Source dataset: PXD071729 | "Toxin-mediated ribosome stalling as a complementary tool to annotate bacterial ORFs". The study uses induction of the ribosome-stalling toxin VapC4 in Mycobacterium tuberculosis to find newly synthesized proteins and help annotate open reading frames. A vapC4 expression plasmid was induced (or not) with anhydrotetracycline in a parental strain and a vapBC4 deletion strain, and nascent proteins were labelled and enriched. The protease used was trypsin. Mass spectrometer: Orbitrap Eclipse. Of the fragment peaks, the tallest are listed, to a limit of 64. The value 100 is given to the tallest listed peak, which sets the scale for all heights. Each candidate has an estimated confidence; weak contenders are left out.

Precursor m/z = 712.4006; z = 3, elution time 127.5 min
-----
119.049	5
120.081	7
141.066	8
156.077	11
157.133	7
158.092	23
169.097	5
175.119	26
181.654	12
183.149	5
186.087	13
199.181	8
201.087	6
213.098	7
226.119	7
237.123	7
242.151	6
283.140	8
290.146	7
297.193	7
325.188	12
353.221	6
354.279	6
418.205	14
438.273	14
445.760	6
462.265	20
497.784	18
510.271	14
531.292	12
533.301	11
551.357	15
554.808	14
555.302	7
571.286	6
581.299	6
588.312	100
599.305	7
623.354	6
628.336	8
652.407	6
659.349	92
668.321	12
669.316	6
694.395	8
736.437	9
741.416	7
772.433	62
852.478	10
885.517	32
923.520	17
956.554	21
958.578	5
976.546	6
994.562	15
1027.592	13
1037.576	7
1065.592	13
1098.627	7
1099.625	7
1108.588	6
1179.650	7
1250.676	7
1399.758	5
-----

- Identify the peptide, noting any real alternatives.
  1. NAPAGVLITAEAAALLAGLQDR [99%]

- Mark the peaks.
  175.119 -> y1+ | 290.146 -> y2+ | 418.205 -> y3+ | 531.292 -> y4+ | 588.312 -> y5+ | 659.349 -> y6+ | 772.433 -> y7+ | 885.517 -> y8+ | 956.554 -> y9+ | 1027.592 -> y10+ | 1098.627 -> y11+ | 1399.758 -> y14+ | 186.087 -> b2+ | 283.140 -> b3+ | 510.271 -> b6+ | 623.354 -> b7+ | 736.437 -> b8+ | 1179.650 -> b13+ | 1250.676 -> b14+ | 571.286 -> y5-NH3+ | 158.092 -> a2+ | 169.097 -> internal AP | 201.087 -> internal AE | 226.119 -> internal PAG | 242.151 -> internal LQ | 325.188 -> internal PAGV | 438.273 -> internal PAGVL | 551.357 -> internal PAGVLI | 1099.625 -> y11+ isotope

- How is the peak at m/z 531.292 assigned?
  The peak at m/z 531.292 is y4+: the last 4 residues (LQDR), charge 1+.

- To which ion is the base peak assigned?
  The ion at m/z 588.312 is y5+, corresponding to the last 5 residues (GLQDR), charge 1+.